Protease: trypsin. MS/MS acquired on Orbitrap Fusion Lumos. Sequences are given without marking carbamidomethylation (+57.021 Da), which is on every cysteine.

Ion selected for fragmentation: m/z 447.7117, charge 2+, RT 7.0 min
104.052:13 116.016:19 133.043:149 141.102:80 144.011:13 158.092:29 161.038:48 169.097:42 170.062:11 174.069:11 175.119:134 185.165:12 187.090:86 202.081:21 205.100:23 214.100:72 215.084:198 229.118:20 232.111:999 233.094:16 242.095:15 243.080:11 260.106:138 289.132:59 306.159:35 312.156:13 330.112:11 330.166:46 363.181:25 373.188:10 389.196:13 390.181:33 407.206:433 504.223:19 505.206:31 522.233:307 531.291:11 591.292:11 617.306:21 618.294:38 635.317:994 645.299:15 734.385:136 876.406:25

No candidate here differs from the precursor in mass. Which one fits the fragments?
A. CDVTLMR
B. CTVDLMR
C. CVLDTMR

Best fit: C

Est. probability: 99%
Explained peaks: 175.119 (y1); 306.159 (y2); 407.206 (y3); 522.233 (y4); 635.317 (y5); 734.385 (y6); 260.106 (b2); 373.188 (b3); 158.092 (y1-NH3); 289.132 (y2-NH3); 389.196 (y3-H2O); 390.181 (y3-NH3); 504.223 (y4-H2O); 505.206 (y4-NH3); 617.306 (y5-H2O); 618.294 (y5-NH3); 242.095 (b2-H2O); 133.043 (a1); 232.111 (a2); 205.100 (internal TM-CO); 215.084 (internal TM-H2O); 229.118 (internal LD); 233.094 (internal TM); 312.156 (internal LDT-H2O); 330.166 (internal LDT); 104.052 (M immonium)